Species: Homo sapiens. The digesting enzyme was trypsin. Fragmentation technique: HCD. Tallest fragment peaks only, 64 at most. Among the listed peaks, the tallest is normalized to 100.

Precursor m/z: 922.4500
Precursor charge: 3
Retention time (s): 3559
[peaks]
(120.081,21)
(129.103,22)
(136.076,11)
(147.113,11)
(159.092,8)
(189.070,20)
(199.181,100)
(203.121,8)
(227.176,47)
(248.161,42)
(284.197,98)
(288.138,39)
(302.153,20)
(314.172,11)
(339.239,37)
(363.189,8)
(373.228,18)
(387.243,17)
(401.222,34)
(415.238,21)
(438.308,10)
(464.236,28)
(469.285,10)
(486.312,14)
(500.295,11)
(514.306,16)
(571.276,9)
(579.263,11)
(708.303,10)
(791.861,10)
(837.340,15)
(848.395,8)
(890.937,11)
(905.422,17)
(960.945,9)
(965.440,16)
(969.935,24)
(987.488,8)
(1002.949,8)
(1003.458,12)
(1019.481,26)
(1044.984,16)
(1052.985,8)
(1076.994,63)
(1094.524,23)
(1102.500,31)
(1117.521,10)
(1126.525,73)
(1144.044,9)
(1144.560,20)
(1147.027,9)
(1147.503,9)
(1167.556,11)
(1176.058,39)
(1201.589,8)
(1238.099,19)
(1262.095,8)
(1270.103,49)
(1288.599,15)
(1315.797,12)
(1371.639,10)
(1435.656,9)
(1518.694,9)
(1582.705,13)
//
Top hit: LLGMVVDVENLFM(+15.99)SVHKEEDTDTK
Reliability: 99%
Mods: oxidation on M13
Molecular formula: C119H193N29O42S2
Monoisotopic mass: 2764.3299 Da
Precursor error: -0.6 ppm
Intensity explained: 81%
Bonds covered: 21 of 23
Protein's organism: Homo sapiens
Measured neutral mass: 2764.328 Da
Residues whose order the peaks leave open: S14-V15
Peak annotations: 199.181 -> a2, 284.197 -> b3, 1126.525 -> y19(2+), 1076.994 -> y18(2+), 1270.103 -> y22(2+), 227.176 -> b2, 248.161 -> y2, 1176.058 -> y20(2+), 288.138 -> internal-GMV, 401.222 -> internal-LGMV, 1102.500 -> y9, 464.236 -> y4, 1019.481 -> y17(2+), 969.935 -> y16(2+), 1094.524 -> y19-CH4SO(2+), 129.103 -> y1-H2O, 120.081 -> F immonium, 415.238 -> b4, 302.153 -> internal-LGM, 189.070 -> internal-GM, 1238.099 -> y22-CH4SO(2+), 387.243 -> a4, 905.422 -> y15(2+), 514.306 -> b5, 1044.984 -> y18-CH4SO(2+), 965.440 -> y8, 837.340 -> y7, 1288.599 -> y11, 486.312 -> a5, 1582.705 -> y13, 147.113 -> y1, 1167.556 -> y20-NH3(2+), 314.172 -> internal-VVD, 579.263 -> y5, 791.861 -> y13(2+), 708.303 -> y6, 1371.639 -> y12-CH4SO, 1117.521 -> y19-H2O(2+), 960.945 -> y16-H2O(2+), 1435.656 -> y12, 363.189 -> y3, 848.395 -> y14(2+)